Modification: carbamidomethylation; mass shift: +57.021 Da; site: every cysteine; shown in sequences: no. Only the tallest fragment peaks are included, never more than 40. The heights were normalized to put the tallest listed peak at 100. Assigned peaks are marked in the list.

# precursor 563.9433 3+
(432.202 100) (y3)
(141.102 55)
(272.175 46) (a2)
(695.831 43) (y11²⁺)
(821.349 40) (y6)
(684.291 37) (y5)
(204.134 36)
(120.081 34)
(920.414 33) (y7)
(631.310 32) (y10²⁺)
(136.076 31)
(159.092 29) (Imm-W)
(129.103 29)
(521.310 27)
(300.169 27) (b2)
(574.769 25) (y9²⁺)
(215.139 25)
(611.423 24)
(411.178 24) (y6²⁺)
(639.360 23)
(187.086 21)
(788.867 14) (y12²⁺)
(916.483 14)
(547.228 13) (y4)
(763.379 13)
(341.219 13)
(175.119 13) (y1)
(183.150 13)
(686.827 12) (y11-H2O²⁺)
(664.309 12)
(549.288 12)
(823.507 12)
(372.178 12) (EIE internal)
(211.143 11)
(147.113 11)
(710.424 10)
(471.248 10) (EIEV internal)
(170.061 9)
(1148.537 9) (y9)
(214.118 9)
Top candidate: LWEIEVVHHDPCR
Certainty: near certain, 99%
Other candidates: none found
PTMs: only the fixed ones
Elemental formula: C75H112N22O21S
Precursor mass error: -0.7 ppm
Backbone bonds with an ion: 10 of 12
Species: Homo sapiens
Measured neutral mass: 1688.808 Da

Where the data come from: This sample is of Homo sapiens origin. The sample: run type: fraction series; strain: Hep3B; material: cells; health: hepatocellular carcinoma; method: Q Exactive, data-dependent LC-MS/MS; fraction: fraction 7. How were the ions fragmented? By HCD.